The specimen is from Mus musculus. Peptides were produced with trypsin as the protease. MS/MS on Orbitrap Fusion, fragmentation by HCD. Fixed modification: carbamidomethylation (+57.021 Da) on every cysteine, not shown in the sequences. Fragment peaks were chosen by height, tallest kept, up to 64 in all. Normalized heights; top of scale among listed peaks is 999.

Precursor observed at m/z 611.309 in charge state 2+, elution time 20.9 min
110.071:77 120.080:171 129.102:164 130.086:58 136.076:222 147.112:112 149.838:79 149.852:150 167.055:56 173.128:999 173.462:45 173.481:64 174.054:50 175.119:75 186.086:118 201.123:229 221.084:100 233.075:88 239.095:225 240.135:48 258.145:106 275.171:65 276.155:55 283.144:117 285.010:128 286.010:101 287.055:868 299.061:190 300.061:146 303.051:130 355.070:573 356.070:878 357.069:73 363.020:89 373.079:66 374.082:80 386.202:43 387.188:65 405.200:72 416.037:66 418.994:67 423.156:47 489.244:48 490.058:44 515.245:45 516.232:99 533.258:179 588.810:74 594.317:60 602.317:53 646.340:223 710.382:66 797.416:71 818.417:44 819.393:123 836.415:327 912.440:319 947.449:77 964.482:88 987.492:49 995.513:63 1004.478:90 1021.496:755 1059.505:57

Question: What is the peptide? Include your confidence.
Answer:
1) SLGQW(kyn)LQEEK (0.90)

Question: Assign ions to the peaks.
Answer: y1-H2O at 129.102, y1-NH3 at 130.086, y1 at 147.112, a2 at 173.128, b2 at 201.123, b3-H2O at 240.135, b3 at 258.145, y2 at 276.155, b4 at 386.202, y3-H2O at 387.188, y3 at 405.200, internal LGQW(kyn) at 489.244, y4-H2O at 515.245, y4-NH3 at 516.232, y4 at 533.258, y5 at 646.340, y6-NH3 at 819.393, y6 at 836.415, y7-NH3 at 947.449, y7 at 964.482, y8-NH3 at 1004.478, y8 at 1021.496

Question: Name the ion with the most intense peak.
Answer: m/z: 173.128 | Ion: a2 | Description: the first 2 residues (SL), charge 1+, minus CO

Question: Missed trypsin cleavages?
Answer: There are none.

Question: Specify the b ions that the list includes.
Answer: b2, b3 and b4.